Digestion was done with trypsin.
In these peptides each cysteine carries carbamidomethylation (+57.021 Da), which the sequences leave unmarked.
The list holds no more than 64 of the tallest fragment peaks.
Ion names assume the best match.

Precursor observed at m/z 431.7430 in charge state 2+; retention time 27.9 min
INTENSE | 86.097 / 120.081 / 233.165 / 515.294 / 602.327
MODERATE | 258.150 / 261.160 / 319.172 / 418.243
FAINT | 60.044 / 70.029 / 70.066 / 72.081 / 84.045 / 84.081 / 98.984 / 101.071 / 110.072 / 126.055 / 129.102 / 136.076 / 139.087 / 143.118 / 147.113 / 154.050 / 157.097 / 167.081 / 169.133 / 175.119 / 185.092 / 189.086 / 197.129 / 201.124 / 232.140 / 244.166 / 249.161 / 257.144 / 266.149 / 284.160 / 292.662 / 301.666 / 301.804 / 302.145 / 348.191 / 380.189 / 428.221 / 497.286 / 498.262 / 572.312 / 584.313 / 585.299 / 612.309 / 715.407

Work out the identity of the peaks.
60.044	imm(S)
70.066	imm(P)
72.081	imm(V)
86.097	imm(L/I)
120.081	imm(F)
157.097	int(SP-CO)
167.081	int(SP-H2O)
169.133	int(PV-CO)
175.119	y(1)
185.092	int(SP)
197.129	int(PV)
201.124	int(LS)
232.140	y(2)
233.165	a(2)
258.150	y(5)(2+)
261.160	b(2)
266.149	int(SPV-H2O)
284.160	int(SPV)
292.662	y(6)-H2O(2+)
301.666	y(6)(2+)
302.145	y(3)-NH3
319.172	y(3)
348.191	b(3)
418.243	y(4)
497.286	y(5)-H2O
498.262	y(5)-NH3
515.294	y(5)
584.313	y(6)-H2O
585.299	y(6)-NH3
602.327	y(6)
715.407	y(7)

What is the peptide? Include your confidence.
- FLSPVSGR: confident

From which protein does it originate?
Polynucleotide 5'-hydroxyl-kinase GRC3 (CLP1, A0A8S8ZWX7), residues 460 to 467.